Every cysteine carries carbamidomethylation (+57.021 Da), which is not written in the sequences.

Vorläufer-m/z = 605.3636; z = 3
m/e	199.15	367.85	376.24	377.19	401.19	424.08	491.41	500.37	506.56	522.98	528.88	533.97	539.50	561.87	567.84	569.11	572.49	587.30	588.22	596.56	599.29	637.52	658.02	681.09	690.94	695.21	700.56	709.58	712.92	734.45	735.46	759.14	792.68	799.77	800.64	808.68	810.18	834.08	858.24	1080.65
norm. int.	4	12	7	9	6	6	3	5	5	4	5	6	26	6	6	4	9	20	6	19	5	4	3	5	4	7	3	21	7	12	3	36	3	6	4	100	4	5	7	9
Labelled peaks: 199.15 b2+ | 367.85 y6++ | 500.37 y4+ | 572.49 y15+++ | 637.52 y5+ | 658.02 b12++ | 681.09 y11++ | 709.58 y12++ | 734.45 y6+ | 735.46 y6+ iso1 | 759.14 y13++ | 792.68 b14++ | 808.68 y14++ | 858.24 y15++ | 1080.65 b10+
Top candidate: VVVVGRQVNEPHIRVL
Confidence in the match: 99%
PTMs: none; Elemental formula: C81H140N26O21; Precursor error: +0.2 ppm; Source protein: Collagen alpha-1(VI) chain (COL6A1, P12109); Residues: 971-986; Species: Homo sapiens

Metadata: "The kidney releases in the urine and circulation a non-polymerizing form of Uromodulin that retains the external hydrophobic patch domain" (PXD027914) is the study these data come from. Sample source (organism): Homo sapiens. Conditions of this sample: method: Orbitrap Fusion Lumos, chymotrypsin digest, CID. Protease: chymotrypsin. Acquired with CID fragmentation. Fragments were measured at unit resolution, so match them within 0.5 m/z.